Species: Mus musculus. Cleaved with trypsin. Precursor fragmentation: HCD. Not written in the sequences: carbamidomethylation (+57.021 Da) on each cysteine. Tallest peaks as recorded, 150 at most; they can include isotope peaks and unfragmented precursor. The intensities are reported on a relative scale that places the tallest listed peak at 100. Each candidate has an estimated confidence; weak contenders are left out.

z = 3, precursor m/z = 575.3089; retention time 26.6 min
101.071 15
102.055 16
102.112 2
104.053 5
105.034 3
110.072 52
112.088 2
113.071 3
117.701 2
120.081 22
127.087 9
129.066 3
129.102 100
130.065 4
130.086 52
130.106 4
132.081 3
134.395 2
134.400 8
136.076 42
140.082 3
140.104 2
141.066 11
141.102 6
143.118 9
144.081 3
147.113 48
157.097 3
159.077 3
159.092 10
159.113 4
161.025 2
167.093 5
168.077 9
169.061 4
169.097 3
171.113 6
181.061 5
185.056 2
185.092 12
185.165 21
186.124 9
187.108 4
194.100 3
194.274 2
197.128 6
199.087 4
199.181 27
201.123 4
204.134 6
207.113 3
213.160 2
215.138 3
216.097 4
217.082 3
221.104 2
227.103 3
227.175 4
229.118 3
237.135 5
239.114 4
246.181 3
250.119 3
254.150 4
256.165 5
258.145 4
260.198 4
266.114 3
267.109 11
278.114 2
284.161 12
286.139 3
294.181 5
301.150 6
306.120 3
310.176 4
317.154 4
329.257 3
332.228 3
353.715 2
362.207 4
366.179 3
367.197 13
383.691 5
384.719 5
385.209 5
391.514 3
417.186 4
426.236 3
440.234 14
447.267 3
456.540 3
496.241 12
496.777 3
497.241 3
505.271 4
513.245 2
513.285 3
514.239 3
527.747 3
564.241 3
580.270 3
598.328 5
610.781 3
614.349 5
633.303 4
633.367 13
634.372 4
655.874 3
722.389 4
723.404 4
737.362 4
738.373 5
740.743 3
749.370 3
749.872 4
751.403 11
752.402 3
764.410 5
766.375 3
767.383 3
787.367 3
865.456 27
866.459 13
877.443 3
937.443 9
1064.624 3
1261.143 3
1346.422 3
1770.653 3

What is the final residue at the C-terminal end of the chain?
K (lysine).

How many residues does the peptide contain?
Length: 14 residues.

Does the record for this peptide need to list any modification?
Negative.

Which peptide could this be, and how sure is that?
LICRAHQLVHEGYK
Confidence in the match: very high, 99%

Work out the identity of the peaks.
| m/z | ion |
|---|---|
| 129.102 | y_1-H2O |
| 110.072 | imm H |
| 130.086 | y_1-NH3 |
| 147.113 | y_1 |
| 136.076 | imm Y |
| 199.181 | a_2 |
| 102.055 | imm E |
| 101.071 | imm Q |
| 440.234 | b_7^2 |
| 367.197 | y_3 |
| 496.241 | y_4 |
| 751.403 | b_6 |
| 614.349 | b_5 |
| 749.872 | y_12^2 13C |
| 723.404 | a_6 |
| 130.106 | y_1-H2O 13C |
| 227.175 | b_2 |
| 310.176 | y_2 |
| 317.154 | y_5^2 |
| 633.303 | y_5 |
| 752.402 | b_6 13C |
| 496.777 | b_8^2 |
| 497.241 | y_4 13C |
| 749.370 | y_12^2 |
| 366.179 | internal VHE |
| 112.088 | imm R-NH3 |

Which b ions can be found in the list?
b2, b5, b6, b7 and b8.

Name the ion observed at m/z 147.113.
m/z 147.113 is due to y_1, that is, the last residue (K), charge 1+.